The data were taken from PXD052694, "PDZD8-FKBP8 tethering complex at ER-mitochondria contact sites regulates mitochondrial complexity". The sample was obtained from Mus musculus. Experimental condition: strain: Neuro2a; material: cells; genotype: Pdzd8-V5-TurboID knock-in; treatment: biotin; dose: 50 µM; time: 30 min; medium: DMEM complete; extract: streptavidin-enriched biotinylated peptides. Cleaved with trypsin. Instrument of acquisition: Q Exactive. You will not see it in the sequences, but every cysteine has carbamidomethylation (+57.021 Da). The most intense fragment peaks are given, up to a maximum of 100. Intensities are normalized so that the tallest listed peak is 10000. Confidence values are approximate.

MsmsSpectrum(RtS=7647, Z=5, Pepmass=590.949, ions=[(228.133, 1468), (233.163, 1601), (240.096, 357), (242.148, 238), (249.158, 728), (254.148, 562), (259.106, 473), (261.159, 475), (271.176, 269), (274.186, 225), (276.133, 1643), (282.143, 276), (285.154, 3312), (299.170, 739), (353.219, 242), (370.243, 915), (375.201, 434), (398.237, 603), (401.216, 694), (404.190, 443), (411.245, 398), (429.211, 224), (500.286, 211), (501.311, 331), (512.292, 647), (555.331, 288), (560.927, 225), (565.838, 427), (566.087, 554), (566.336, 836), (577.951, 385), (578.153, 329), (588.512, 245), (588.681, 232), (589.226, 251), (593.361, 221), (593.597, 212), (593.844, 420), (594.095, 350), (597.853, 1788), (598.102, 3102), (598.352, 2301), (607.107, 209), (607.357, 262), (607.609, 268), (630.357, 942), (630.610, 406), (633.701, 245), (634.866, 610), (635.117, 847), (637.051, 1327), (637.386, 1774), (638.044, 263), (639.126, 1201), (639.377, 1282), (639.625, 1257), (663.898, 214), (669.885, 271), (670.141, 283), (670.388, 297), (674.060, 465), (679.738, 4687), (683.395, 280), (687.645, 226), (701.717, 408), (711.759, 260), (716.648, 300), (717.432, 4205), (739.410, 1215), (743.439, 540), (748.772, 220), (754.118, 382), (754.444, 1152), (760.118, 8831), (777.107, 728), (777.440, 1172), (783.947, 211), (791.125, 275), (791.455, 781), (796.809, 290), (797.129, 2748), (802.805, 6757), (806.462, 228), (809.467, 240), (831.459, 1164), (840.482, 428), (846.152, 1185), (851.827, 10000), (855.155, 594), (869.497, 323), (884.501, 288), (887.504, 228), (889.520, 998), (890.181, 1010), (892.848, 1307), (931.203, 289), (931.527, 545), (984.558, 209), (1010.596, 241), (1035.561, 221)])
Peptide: VANIFQQIQLVLLSRRSPVYITHVR
Probability: 99%
Molecular formula: C135H224N40O34; Theoretical neutral mass: 2949.7029 Da; Intensity explained: 56%; Backbone bonds with an ion: 13 of 24; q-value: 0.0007; Residues the ladder does not order: V1-N3, L10-V11, L12-S17, V19-I21, V24-R25
Fragment ions:
274.19 y2+ +VR
411.25 y3+ +H
512.29 y4+ +T
887.50 y7+ +VYI
984.56 y8+ +P
566.34 y14+++
637.05 y16+++ +LV
679.74 y17+++ +Q
717.43 y18+++ +I
760.12 y19+++ +Q
802.81 y20+++ +Q
851.83 y21+++ +F
889.52 y22+++ +I
285.15 b3+ +VAN
398.24 b4+ +I
869.50 y7-H2O+
683.40 y11-H2O++
783.95 y13-NH3++
840.48 y14-NH3++
1010.60 y17-NH3++
370.24 a4+
228.13 int(NI)
233.16 int(IF-CO)
242.15 int(QI)
261.16 int(IF)
276.13 int(FQ)
299.17 int(ANI)
375.20 int(NIF)
404.19 int(FQQ)
637.39 y16+++ M+1